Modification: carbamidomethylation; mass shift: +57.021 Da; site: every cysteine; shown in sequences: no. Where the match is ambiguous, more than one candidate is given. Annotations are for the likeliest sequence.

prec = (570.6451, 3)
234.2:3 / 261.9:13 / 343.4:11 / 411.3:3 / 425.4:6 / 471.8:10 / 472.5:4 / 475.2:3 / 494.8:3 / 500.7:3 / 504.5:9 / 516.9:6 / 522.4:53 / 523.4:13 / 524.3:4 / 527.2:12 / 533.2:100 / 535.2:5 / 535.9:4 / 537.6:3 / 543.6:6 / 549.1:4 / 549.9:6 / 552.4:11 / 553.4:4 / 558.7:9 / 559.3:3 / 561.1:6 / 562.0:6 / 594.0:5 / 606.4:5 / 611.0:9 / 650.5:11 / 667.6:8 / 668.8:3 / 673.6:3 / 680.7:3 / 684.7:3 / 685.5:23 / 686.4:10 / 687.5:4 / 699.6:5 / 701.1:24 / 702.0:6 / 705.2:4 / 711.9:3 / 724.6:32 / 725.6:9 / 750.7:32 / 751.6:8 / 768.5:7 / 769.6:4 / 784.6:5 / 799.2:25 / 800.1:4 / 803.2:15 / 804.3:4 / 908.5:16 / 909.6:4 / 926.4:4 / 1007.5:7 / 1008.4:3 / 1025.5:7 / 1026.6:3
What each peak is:
y4++: 261.9
y5++: 343.4
b4+: 411.3
y3+: 425.4
y8++: 471.8
b10-H2O++ or y4-H2O+: 504.5
y4+: 522.4
y4+ isotope: 523.4
y14+++: 533.2
y10++: 594.0
y11++: 650.5
y5+: 685.5
y5+ isotope: 686.4
y12++: 701.1
y13++: 750.7
y6+: 784.6
y14++: 799.2
b9-H2O+: 908.5
b9-H2O+ isotope: 909.6
b9+: 926.4
b10+: 1025.5
b10+ isotope: 1026.6
Assignment: IPVTIEDASVYPHIR
Assignment confidence: secure
Calculated mass: 1708.9148 Da
Mass error: -0.8 ppm
Share of listed intensity explained: 60%
Cleavages seen: 10 of 14

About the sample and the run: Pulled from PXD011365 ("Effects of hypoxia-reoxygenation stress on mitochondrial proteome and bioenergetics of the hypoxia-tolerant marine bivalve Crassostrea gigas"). Species of origin: Magallana gigas. Conditions of this sample: material: gill mitochondria; extract: phosphoprotein-enriched mitochondrial proteins. Proteins were digested with trypsin. Fragments were measured at unit resolution, so match them within 0.5 m/z.